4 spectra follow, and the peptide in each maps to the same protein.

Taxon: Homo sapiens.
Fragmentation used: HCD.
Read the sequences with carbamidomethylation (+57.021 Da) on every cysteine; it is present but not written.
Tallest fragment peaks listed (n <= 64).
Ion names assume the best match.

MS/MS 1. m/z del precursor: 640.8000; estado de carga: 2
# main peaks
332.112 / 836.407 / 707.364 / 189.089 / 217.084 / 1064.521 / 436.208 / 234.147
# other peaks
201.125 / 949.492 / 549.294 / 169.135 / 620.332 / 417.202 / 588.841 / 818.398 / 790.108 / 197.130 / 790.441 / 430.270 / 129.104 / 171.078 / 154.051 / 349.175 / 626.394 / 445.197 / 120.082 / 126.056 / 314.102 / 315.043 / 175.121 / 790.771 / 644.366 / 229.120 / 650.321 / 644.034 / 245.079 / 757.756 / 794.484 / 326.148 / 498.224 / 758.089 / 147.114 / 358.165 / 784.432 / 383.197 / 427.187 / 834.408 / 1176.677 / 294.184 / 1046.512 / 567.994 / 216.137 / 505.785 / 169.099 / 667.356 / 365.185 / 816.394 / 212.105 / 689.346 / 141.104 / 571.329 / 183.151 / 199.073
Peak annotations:
129.104: y1-H2O+
147.114: y1+
189.089: a2+
199.073: b2-H2O+
201.125: IS internal
216.137: y2-H2O+
217.084: b2+
229.120: DI internal
234.147: y2+
245.079: ED internal
314.102: b3-H2O+
332.112: b3+
349.175: y3+
358.165: EDI internal
417.202: a4+
427.187: b4-H2O+
436.208: y4+
445.197: b4+
549.294: y5+
620.332: y6+
689.346: y7-H2O+
707.364: y7+
818.398: y8-H2O+
836.407: y8+
949.492: y9+
1046.512: y10-H2O+
1064.521: y10+
Best candidate: SEDIESAISDSK
Confidence: 99%

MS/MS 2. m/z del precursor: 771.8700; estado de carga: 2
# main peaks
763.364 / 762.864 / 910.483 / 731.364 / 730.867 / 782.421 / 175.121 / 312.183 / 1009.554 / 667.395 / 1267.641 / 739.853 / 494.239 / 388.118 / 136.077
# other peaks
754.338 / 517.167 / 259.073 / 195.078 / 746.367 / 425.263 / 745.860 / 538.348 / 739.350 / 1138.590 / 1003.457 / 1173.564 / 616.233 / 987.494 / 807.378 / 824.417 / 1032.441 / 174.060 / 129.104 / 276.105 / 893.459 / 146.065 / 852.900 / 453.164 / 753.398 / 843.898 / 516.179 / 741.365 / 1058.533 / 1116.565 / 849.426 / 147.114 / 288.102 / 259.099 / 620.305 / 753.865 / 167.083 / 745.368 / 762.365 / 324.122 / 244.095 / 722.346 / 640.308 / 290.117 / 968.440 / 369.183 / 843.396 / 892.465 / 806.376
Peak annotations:
175.121: y1+
244.095: QD internal
259.073: b2-NH3+
276.105: b2+
312.183: y2+
388.118: b3-NH3+
425.263: y3+
516.179: b4-H2O+
517.167: b4-NH3+
538.348: y4+
616.233: b5-NH3+
667.395: y5+
762.864: prec-H2O++
763.364: prec-NH3++
782.421: y6+
892.465: y7-H2O+
893.459: y7-NH3+
910.483: y7+
1009.554: y8+
1138.590: y9+
1267.641: y10+
Best candidate: QM[Oxidation]EEVQDELIHR
Confidence: 99%

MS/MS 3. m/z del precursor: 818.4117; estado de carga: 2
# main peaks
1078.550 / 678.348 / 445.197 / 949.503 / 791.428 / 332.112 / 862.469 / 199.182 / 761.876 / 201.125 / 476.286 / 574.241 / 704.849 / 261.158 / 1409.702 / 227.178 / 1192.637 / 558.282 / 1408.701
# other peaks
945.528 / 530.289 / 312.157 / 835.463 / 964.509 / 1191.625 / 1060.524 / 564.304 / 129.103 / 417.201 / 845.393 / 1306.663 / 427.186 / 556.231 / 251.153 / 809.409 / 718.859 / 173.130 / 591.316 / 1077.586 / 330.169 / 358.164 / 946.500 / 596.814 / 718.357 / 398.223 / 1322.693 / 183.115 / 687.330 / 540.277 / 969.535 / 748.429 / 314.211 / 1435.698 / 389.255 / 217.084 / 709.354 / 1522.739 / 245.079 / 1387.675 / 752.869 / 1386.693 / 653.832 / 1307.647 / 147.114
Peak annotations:
129.103: y1-H2O+
147.114: y1+
173.130: a2+
183.115: b2-H2O+
201.125: b2+
217.084: SE internal
245.079: ED internal
261.158: y3+
312.157: b3-H2O+
330.169: b3+
332.112: SED internal
358.164: EDI internal
389.255: y4+
417.201: a4+
427.186: b4-H2O+
445.197: b4+
476.286: y5+
530.289: a5+
540.277: b5-H2O+
558.282: b5+
591.316: y6+
653.832: y13++
678.348: y7+
687.330: b6+
709.354: y14-H2O++
718.357: y14++
718.859: y14++ isotope
752.869: y15-H2O++
761.876: y15++
791.428: y8+
809.409: prec-H2O++
845.393: b8+
862.469: y9+
949.503: y10+
1060.524: y11-H2O+
1078.550: y11+
1191.625: y12+
1192.637: y12+ isotope
1306.663: y13+
1435.698: y14+
1522.739: y15+
Best candidate: ISEDIESAISDSKGGK
Confidence: 99%

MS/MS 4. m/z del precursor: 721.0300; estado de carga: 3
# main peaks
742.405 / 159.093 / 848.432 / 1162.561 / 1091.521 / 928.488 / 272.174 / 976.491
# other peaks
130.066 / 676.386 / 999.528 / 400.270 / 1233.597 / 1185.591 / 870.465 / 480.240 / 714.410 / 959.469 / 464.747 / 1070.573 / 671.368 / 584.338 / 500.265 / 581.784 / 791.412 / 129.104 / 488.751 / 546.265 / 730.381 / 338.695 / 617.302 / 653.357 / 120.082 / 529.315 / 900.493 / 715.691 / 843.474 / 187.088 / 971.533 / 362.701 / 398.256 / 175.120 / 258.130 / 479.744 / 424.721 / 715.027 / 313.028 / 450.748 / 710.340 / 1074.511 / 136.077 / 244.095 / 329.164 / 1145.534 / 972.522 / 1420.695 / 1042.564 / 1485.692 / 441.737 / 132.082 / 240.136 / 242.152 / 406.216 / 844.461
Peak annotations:
120.082: F immonium
159.093: W immonium
175.120: y1+
242.152: VAA internal
244.095: DQ internal
272.174: y2+
329.164: AAW internal
338.695: y5++
362.701: b7-H2O++
398.256: b4+
400.270: y3+
424.721: y7++
464.747: b8++
479.744: y8-H2O++
480.240: y8-NH3++
488.751: y8++
500.265: b9++
529.315: y4+
546.265: y9++
581.784: y10++
584.338: b5+
617.302: y11++
653.357: b6-H2O+
671.368: b6+
676.386: y5+
710.340: y12++
714.410: a7+
715.027: prec-H2O+++
742.405: b7+
791.412: y6+
848.432: y7+
900.493: a8+
928.488: b8+
959.469: y8-NH3+
971.533: a9+
976.491: y8+
999.528: b9+
1091.521: y9+
1145.534: y10-NH3+
1162.561: y10+
1185.591: b11+
1233.597: y11+
1485.692: b14+
Best candidate: RVAAWSAWAADQGDFEKPR
Confidence: 99%

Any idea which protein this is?
Epidermal growth factor receptor kinase substrate 8 (EPS8, Q12929).

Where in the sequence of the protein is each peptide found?
ISEDIESAISDSKGGK (176-191), SEDIESAISDSK (177-188), RVAAWSAWAADQGDFEKPR (232-250), QMEEVQDELIHR (686-697).

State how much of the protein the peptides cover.
Together they cover 47 out of 822 residues (6%).